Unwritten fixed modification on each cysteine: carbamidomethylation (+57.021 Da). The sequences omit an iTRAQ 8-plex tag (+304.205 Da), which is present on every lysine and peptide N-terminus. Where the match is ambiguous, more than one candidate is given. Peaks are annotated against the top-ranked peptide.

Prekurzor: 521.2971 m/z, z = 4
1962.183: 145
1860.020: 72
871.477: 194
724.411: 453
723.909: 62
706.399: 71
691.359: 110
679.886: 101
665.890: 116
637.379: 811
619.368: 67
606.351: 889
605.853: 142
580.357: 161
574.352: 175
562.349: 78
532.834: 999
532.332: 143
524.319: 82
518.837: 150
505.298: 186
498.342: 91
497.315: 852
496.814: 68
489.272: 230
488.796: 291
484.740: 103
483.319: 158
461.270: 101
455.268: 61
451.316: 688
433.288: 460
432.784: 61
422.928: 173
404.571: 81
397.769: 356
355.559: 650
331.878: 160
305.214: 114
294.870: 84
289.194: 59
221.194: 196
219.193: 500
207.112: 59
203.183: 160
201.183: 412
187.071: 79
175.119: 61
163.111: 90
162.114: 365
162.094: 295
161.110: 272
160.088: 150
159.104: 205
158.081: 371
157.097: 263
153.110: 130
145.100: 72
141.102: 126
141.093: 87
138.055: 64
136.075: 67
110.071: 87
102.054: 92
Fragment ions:
immonium E 102.054
int. GE 187.071
tag ion 305.214
b2++ 397.769
b3++ 433.288
y1 451.316
b4++ 497.315
parent-CH4SO++++ 505.298
b5-NH3++ 524.319
b5++ 532.834
y2-H2O 562.349
y2 580.357
b6++ 606.351
y3-H2O 619.368
y3 637.379
b7++ 679.886
y4-H2O 706.399
y4 724.411
y5 871.477
Match: GKAQAM[+15.9949]FSGEK (high, 99%)
Modifications: oxidation on M6
Monoisotopic mass: 2081.1707 Da
Error: -5.5 ppm
Matched intensity: 47%
Precursor neutral mass: 2081.159 Da
Residues the ladder does not order: G1-K2

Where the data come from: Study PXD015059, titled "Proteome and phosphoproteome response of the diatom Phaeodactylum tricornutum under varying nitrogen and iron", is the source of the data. The specimen is from Phaeodactylum tricornutum. Sample conditions: material: cells; fraction: fraction 3. Acquired on LTQ Orbitrap Velos.